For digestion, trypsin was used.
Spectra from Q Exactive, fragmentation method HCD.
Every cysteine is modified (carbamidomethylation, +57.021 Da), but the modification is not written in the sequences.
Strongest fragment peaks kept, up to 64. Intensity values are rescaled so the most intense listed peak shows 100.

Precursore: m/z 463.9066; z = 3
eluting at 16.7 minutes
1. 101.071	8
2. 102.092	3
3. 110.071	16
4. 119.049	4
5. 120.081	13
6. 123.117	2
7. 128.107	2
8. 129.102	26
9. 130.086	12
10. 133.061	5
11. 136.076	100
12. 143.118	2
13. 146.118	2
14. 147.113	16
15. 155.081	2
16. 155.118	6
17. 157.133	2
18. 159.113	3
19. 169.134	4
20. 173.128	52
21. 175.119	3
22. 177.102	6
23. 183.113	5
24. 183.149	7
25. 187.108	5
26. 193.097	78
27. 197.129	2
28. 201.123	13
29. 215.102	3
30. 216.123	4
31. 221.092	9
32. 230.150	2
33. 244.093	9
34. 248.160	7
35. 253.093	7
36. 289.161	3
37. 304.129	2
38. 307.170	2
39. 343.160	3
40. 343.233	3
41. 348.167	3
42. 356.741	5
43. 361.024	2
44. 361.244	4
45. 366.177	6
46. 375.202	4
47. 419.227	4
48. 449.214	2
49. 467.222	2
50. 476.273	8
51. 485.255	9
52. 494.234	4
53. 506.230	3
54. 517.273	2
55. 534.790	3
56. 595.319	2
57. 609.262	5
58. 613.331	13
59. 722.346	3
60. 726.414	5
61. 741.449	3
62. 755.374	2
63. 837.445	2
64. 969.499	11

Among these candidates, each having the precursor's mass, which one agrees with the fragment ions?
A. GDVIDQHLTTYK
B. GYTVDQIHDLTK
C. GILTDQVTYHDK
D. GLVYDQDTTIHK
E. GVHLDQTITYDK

B
b and y ions with a match: 1 for A, 11 for B, 1 for C, 1 for D and 1 for E.

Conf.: confident
Explained peaks:
147.113  y1
248.160  y2
361.244  y3
476.273  y4
613.331  y5
307.170  y5++
726.414  y6
969.499  y8
485.255  y8++
534.790  y9++
221.092  b2
129.102  y1-H2O
130.086  y1-NH3
230.150  y2-H2O
343.233  y3-H2O
595.319  y5-H2O
837.445  y7-NH3
419.227  y7-NH3++
304.129  b3-H2O
506.230  b9-H2O++
193.097  a2
173.128  int TV-CO
183.113  int TV-H2O
187.108  int VD-CO
201.123  int TV
215.102  int VD
244.093  int DQ
253.093  int HD
343.160  int VDQ
366.177  int IHD
467.222  int HDLT
494.234  int DQIH
101.071  immonium Q
110.071  immonium H
136.076  immonium Y